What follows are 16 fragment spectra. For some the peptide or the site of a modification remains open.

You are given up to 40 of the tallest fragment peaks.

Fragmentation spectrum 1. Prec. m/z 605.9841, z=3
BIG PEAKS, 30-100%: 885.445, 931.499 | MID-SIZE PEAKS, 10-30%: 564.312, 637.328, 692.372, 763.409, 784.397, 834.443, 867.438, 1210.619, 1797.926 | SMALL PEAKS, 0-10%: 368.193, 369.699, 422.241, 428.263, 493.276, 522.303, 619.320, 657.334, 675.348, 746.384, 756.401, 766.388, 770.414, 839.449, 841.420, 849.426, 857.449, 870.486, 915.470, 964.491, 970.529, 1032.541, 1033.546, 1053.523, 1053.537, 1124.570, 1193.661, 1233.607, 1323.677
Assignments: 422.241 y(3) +FQK, 493.276 y(4) +A, 564.312 y(5) +A, 692.372 y(6) +Q, 763.409 y(7) +A, 834.443 y(8) +A, 931.499 y(9) +P, 1032.541 y(10) +T, 522.303 b(4), 637.328 b(5) +D, 784.397 b(6) +F, 885.445 b(7) +T, 1053.537 b(9) +PA, 1124.570 b(10) +A, 1323.677 b(12) +QA, 675.348 y(6)-NH3, 746.384 y(7)-NH3, 619.320 b(5)-H2O, 766.388 b(6)-H2O, 867.438 b(7)-H2O, 964.491 b(8)-H2O, 756.401 a(6), 857.449 a(7), 368.193 int. PAAQ, 1033.546 y(10) M+1
Rank 1: HLGK[+86.0368]DFTPAAQAAFQK (confidence 0.90)
PTMs: hydroxyisobutyrylation on K4; Monoisotopic mass: 1814.9315 Da; Matched intensity: 84%; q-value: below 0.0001

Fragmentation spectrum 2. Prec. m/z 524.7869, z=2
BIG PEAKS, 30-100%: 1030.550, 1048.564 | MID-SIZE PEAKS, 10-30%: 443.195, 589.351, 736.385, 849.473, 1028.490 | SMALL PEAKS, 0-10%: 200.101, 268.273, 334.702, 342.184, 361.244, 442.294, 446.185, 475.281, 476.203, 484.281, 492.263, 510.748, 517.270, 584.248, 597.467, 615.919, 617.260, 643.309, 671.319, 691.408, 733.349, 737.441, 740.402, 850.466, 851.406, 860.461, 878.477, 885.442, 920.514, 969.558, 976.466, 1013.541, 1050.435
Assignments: 361.244 y(2) +K[+86.0368]K, 589.351 y(4) +EV, 736.385 y(5) +M[+15.9949], 849.473 y(6) +L, 920.514 y(7) +A, 200.101 b(2) +QA, 443.195 b(4)-NH3, 671.319 b(6)-NH3, 885.442 b(7)-NH3, 1048.564 parent
Rank 1: QALM[+15.9949]EVK[+86.0368]K (confidence 0.80); alternatively QALM[+15.9949]EVKK[+86.0368] (confidence 0.05)
The site of the modification is ambiguous.
From protein: Hexokinase-1 (Hk1, P17710); Protein positions: 538-545

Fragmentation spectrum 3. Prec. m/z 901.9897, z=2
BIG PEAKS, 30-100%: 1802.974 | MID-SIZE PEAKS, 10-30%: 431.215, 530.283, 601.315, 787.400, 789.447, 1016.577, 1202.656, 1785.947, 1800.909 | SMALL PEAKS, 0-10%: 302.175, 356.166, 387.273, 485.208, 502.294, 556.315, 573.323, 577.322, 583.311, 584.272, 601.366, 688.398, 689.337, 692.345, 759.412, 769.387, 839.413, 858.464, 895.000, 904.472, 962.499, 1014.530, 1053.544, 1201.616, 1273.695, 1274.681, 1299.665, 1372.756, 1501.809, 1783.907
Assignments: 387.273 y(3) +LVR, 502.294 y(4) +D, 601.366 y(5) +V, 688.398 y(6) +S, 789.447 y(7) +T, 1016.577 y(9) +NL, 1202.656 y(10) +W, 1273.695 y(11) +A, 1372.756 y(12) +V, 1501.809 y(13) +E, 858.464 y(14)++ +K[+86.0368], 302.175 b(2) +SK[+86.0368], 431.215 b(3) +E, 530.283 b(4) +V, 601.315 b(5) +A, 787.400 b(6) +W, 1014.530 b(8) +NL, 583.311 b(5)-H2O, 769.387 b(6)-H2O, 573.323 a(5), 1802.974 parent
Rank 1: SK[+86.0368]EVAWNLTSVDLVR (confidence 0.90)
PTMs: hydroxyisobutyrylation on K2; Monoisotopic mass: 1801.9574 Da; Matched intensity: 77%; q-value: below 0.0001

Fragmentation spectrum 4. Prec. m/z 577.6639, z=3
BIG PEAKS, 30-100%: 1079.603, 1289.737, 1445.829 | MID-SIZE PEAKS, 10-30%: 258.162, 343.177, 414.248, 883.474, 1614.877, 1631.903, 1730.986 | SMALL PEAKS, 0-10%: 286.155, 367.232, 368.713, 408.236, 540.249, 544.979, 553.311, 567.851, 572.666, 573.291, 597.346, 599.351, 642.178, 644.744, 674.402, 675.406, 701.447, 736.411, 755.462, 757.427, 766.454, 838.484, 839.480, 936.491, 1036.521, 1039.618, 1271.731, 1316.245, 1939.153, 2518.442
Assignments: 599.351 y(4), 736.411 y(5) +H, 368.713 y(5)++, 883.474 y(6) +F, 1079.603 y(8) +PV, 1289.737 y(10) +PI, 1445.829 y(12) +GV, 1631.903 y(13) +W, 286.155 b(2) +VW, 343.177 b(3) +G, 1271.731 y(10)-H2O, 1614.877 y(13)-NH3, 258.162 a(2), 1730.986 parent, 367.232 int. GVPI
Rank 1: VWGVPIPVFHHK[+86.0368]TK (confidence 0.85)
PTMs: hydroxyisobutyrylation on K12; Monoisotopic mass: 1729.9668 Da; Matched intensity: 77%; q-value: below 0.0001; From protein: Isoleucine--tRNA ligase, mitochondrial (Iars2, Q8BIJ6); Protein positions: 527-540

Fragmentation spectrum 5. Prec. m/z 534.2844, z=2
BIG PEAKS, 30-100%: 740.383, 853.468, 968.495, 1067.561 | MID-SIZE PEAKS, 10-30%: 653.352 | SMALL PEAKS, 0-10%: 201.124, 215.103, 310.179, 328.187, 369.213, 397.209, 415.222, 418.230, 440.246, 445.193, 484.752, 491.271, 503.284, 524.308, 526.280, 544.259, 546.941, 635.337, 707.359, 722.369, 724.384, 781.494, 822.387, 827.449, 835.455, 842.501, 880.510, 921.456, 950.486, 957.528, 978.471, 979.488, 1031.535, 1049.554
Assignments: 310.179 y(2) +YK, 524.308 y(3) +K[+86.0368], 653.352 y(4) +E, 740.383 y(5) +S, 853.468 y(6) +L, 968.495 y(7) +D, 484.752 y(7)++, 215.103 b(2) +VD, 328.187 b(3) +L, 415.222 b(4) +S, 544.259 b(5) +E, 921.456 b(7) +K[+86.0368]Y, 635.337 y(4)-H2O, 722.369 y(5)-H2O, 835.455 y(6)-H2O, 418.230 y(6)-H2O++, 950.486 y(7)-H2O, 397.209 b(4)-H2O, 1067.561 parent, 201.124 int. LS, 445.193 int. DLSE
Rank 1: VDLSEK[+86.0368]YK (confidence 0.90)
PTMs: hydroxyisobutyrylation on K6; Monoisotopic mass: 1066.5546 Da; Matched intensity: 92%; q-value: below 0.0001

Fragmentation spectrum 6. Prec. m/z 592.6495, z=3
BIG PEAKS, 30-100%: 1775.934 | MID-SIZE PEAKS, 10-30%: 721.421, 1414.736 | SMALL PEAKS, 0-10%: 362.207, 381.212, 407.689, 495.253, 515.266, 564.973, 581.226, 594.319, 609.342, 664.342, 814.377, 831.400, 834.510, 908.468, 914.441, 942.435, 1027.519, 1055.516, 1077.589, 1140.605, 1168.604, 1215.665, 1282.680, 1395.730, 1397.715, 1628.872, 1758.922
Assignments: 381.212 y(3) +YAK, 495.253 y(4) +N, 721.421 y(6) +LL, 834.510 y(7) +L, 1077.589 y(9) +DQ, 1414.736 y(12) +AEH, 1628.872 y(13) +K[+86.0368], 362.207 b(2) +FK[+86.0368], 814.377 b(6), 407.689 b(6)++, 942.435 b(7) +Q, 1055.516 b(8) +L, 1168.604 b(9) +L, 1395.730 b(11) +LN, 1397.715 y(12)-NH3, 914.441 a(7), 1027.519 a(8), 1140.605 a(9), 1775.934 parent
Rank 1: FK[+86.0368]AEHDQLLLNYAK (confidence 0.90)
PTMs: hydroxyisobutyrylation on K2; Monoisotopic mass: 1774.9254 Da; Matched intensity: 87%; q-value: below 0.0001; From protein: Lamin-B1 (Lmnb1, P14733); Protein positions: 111-124

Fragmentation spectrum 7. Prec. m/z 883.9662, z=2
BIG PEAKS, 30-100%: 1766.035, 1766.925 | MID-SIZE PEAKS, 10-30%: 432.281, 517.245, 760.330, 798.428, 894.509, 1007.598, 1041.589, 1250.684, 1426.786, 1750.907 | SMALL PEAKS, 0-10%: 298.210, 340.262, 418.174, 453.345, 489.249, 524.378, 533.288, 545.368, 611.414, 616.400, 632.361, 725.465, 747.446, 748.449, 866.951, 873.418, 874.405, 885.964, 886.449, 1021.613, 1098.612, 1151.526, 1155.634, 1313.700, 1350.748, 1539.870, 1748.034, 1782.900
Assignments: 432.281 y(3) +AK[+86.0368]K, 545.368 y(4) +I, 616.400 y(5) +A, 747.446 y(6) +M, 894.509 y(7) +F, 1007.598 y(8) +I, 1250.684 y(10) +NE, 418.174 b(4), 517.245 b(5) +V, 760.330 b(7) +NE, 873.418 b(8) +I, 1151.526 b(10) +FM, 489.249 a(5), 1766.925 parent
Rank 1: TAMNVNEIFMAIAK[+86.0368]K (confidence 0.90)
PTMs: hydroxyisobutyrylation on K14; Monoisotopic mass: 1765.9107 Da; Matched intensity: 55%; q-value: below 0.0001; From protein: Ras-related protein Rab-5C (Rab5c, P35278); Protein positions: 167-181

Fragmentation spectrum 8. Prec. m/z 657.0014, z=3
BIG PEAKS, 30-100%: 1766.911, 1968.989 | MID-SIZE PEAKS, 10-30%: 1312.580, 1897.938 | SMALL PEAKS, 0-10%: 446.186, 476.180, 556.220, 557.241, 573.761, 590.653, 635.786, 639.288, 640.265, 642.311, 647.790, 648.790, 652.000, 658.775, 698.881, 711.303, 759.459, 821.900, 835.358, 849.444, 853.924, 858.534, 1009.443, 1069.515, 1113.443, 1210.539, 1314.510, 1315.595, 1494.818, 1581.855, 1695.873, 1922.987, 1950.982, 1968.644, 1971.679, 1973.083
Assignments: 759.459 y(6), 858.534 y(7) +V, 698.881 y(11)++, 1695.873 y(14) +DSP, 1766.911 y(15) +A, 1897.938 y(16) +M, 476.180 b(5), 1210.539 b(11), 1968.989 parent
Rank 1: AMADSPHYHTVLTK[+86.0368]SPK (confidence 0.20); alternatively AMADSPHYHTVLTKSPK[+86.0368] (confidence 0.15)
The site of the modification is ambiguous.

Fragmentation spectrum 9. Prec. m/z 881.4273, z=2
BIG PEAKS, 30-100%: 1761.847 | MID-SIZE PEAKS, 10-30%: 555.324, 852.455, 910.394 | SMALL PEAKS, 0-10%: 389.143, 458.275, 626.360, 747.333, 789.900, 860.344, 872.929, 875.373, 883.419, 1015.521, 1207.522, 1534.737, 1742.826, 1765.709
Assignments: 458.275 y(4), 555.324 y(5) +P, 626.360 y(6) +A, 852.455 y(8) +PE, 1015.521 y(9) +Y, 747.333 b(6), 910.394 b(7) +Y, 1207.522 b(10) +PEA, 1761.847 parent
Rank 1: VEC[+57.0215]GSK[+86.0368]YPEAPPSVR (confidence 0.35)

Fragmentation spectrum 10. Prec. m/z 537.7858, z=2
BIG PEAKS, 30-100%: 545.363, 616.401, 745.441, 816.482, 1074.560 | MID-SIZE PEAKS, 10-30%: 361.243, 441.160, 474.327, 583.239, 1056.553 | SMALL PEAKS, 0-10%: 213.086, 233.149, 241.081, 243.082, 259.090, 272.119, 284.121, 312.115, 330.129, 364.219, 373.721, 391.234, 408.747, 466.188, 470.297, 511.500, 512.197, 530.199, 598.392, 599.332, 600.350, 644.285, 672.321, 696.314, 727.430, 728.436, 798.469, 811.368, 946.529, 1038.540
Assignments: 361.243 y(2) +K[+86.0368]K, 474.327 y(3) +L, 545.363 y(4) +A, 616.401 y(5) +A, 745.441 y(6) +E, 816.482 y(7) +A, 408.747 y(7)++, 259.090 b(2) +EE, 330.129 b(3) +A, 530.199 b(5) +EA, 727.430 y(6)-H2O, 364.219 y(6)-H2O++, 798.469 y(7)-H2O, 241.081 b(2)-H2O, 312.115 b(3)-H2O, 441.160 b(4)-H2O, 512.197 b(5)-H2O, 583.239 b(6)-H2O, 696.314 b(7)-H2O, 1074.560 parent, 470.297 int. AALK[+86.0368]
Rank 1: EEAEAALK[+86.0368]K (confidence 0.80); alternatively EEAEAALKK[+86.0368] (confidence 0.05)
The site of the modification is ambiguous.
From protein: Regulator of microtubule dynamics protein 3 (Rmdn3, Q3UJU9); Protein positions: 307-315

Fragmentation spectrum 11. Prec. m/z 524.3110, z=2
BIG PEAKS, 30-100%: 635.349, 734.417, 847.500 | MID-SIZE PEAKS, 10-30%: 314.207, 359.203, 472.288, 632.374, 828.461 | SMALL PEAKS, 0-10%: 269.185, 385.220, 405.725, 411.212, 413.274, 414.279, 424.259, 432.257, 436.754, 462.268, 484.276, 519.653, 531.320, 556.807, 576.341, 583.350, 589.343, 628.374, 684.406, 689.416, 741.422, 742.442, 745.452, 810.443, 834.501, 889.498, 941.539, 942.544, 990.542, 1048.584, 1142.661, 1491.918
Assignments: 472.288 y(4), 635.349 y(5) +Y, 734.417 y(6) +V, 314.207 b(2) +K[+86.0368]V, 413.274 b(3) +V, 576.341 b(4) +Y, 359.203 y(6)-NH3++
Rank 1: K[+86.0368]VVYSLPR (confidence 0.20); alternatively K[+86.0368]VVYLSPR (confidence 0.10)
The peaks leave doubt about the order of one residue pair.

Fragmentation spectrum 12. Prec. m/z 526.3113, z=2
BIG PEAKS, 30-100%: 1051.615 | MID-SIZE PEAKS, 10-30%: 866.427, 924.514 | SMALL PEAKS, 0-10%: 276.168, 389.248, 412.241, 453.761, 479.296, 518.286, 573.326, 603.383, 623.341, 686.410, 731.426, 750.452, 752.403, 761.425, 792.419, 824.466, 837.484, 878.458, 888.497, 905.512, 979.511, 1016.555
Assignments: 750.452 y(6), 837.484 y(7) +S, 792.419 b(7), 905.512 b(8) +L, 888.497 b(8)-NH3, 1051.615 parent
Rank 1: LTSKSQFLK (confidence 0.75)

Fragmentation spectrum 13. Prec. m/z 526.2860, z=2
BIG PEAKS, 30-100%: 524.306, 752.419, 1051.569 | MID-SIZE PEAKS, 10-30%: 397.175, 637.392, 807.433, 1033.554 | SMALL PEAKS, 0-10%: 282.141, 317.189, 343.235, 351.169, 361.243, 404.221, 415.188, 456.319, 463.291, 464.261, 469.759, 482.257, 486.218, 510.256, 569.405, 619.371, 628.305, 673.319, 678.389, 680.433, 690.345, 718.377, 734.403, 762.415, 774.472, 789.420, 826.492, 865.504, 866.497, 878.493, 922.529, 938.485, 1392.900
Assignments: 361.243 y(2) +K[+86.0368]K, 524.306 y(3) +Y, 637.392 y(4) +I, 752.419 y(5) +D, 865.504 y(6) +L, 922.529 y(7) +G, 415.188 b(4), 343.235 y(2)-H2O, 734.403 y(5)-H2O, 282.141 b(3)-H2O, 397.175 b(4)-H2O, 510.256 b(5)-H2O, 673.319 b(6)-H2O, 1051.569 parent
Rank 1: EGLDIYK[+86.0368]K (confidence 0.90)
PTMs: hydroxyisobutyrylation on K7; Monoisotopic mass: 1050.5597 Da; Matched intensity: 68%; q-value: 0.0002; From protein: Phosphatidylinositol-binding clathrin assembly protein (Picalm, Q7M6Y3); Protein positions: 232-239

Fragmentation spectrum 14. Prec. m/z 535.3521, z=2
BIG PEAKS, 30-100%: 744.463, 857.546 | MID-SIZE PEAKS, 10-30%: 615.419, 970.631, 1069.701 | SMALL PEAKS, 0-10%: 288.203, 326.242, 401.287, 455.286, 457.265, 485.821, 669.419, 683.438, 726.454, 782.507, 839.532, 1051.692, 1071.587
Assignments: 288.203 y(2) +LR, 401.287 y(3) +L, 615.419 y(4) +K[+86.0368], 744.463 y(5) +E, 857.546 y(6) +L, 970.631 y(7) +L, 485.821 y(7)++, 326.242 b(3) +VLL, 455.286 b(4) +E, 669.419 b(5) +K[+86.0368], 782.507 b(6) +L, 726.454 y(5)-H2O, 839.532 y(6)-H2O, 1069.701 parent, 457.265 int. LEK[+86.0368]
Rank 1: VLLEK[+86.0368]LLR (confidence 0.90)
PTMs: hydroxyisobutyrylation on K5; Monoisotopic mass: 1068.6907 Da; Matched intensity: 98%; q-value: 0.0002; From protein: Fatty acyl-CoA reductase 1 (Far1, Q922J9); Protein positions: 25-32

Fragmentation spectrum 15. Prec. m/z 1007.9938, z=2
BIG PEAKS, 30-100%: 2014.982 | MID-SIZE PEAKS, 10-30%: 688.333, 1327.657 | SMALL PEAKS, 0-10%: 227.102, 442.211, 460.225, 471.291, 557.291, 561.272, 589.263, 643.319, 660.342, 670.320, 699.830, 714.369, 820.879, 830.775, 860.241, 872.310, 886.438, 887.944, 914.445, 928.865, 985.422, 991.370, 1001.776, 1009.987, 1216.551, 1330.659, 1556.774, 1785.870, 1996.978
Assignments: 471.291 y(4), 1327.657 y(10), 460.225 b(4), 589.263 b(5) +E, 688.333 b(6) +V, 914.445 b(8) +PE, 442.211 b(4)-H2O, 670.320 b(6)-H2O, 561.272 a(5), 660.342 a(6), 886.438 a(8), 2014.982 parent
Rank 1: LMSQEVPEDWDK[+86.0368]QPVK (confidence 0.35)

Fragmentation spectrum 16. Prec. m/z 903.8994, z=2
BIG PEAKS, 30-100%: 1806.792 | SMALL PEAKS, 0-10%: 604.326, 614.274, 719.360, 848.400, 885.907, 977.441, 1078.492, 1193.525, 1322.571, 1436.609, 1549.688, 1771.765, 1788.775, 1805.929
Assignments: 604.326 y(5), 719.360 y(6) +D, 848.400 y(7) +E, 977.441 y(8) +E, 1078.492 y(9) +T, 1193.525 y(10) +D, 1322.571 y(11) +E, 1436.609 y(12) +N, 1549.688 y(13) +I, 614.274 b(5), 1806.792 parent
Rank 1: EQINEDTEEDGGEK[+86.0368]K (confidence 0.85)
PTMs: hydroxyisobutyrylation on K14; Monoisotopic mass: 1805.7803 Da; Matched intensity: 89%; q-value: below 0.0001; From protein: High mobility group nucleosome-binding domain-containing protein 5 (Hmgn5, Q9JL35); Protein positions: 99-113

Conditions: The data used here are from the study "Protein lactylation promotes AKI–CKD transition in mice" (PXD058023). organism=Mus musculus. For digestion, trypsin was used. The mass spectrometer used for acquisition was timsTOF Pro. Fragments with a clear isotope pattern were recalculated as singly charged ions.